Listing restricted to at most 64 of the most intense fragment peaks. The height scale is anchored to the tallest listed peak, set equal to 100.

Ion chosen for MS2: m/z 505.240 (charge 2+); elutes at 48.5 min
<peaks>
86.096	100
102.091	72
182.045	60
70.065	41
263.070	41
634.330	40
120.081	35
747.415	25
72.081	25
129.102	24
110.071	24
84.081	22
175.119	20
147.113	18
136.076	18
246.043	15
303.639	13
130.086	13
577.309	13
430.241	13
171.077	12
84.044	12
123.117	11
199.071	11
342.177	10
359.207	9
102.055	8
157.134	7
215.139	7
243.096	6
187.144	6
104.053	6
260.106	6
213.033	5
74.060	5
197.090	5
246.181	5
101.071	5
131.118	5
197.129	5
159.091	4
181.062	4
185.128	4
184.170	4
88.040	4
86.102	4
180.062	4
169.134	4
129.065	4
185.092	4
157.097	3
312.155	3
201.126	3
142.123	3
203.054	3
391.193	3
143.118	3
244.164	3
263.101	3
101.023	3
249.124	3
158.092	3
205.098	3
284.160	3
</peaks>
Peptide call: DM(ox)LGFAPSR
Reliability: 0.99
Could also be: none in contention
Chemical formula: C43H68N12O14S; Calculated monoisotopic mass: 1008.4699 Da; Bonds covered: 6 of 8; Organism: Homo sapiens; Neutral mass: 1008.465 Da; Residues whose order the peaks leave open: D1-M2, P7-S8
Peak labels:
mz,ion
70.065,imm P
86.096,imm L/I
88.040,a1
104.053,imm M
120.081,imm F
157.097,int PS-CO
158.092,y1-NH3
175.119,y1
185.092,int PS
199.071,b2-CH4SO
205.098,int GF
263.070,b2
312.155,b3-CH4SO
342.177,y3-NH3
359.207,y3
430.241,y4
577.309,y5
634.330,y6
747.415,y7

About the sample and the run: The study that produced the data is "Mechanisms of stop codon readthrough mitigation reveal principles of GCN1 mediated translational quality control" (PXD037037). The study covers Caenorhabditis elegans and Homo sapiens. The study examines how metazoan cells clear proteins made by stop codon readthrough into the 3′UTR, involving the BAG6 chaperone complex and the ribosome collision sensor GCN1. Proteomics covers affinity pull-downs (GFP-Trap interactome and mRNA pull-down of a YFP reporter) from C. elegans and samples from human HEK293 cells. Digestion protease: trypsin. Tandem mass spectra were obtained on Q Exactive HF by means of HCD fragmentation.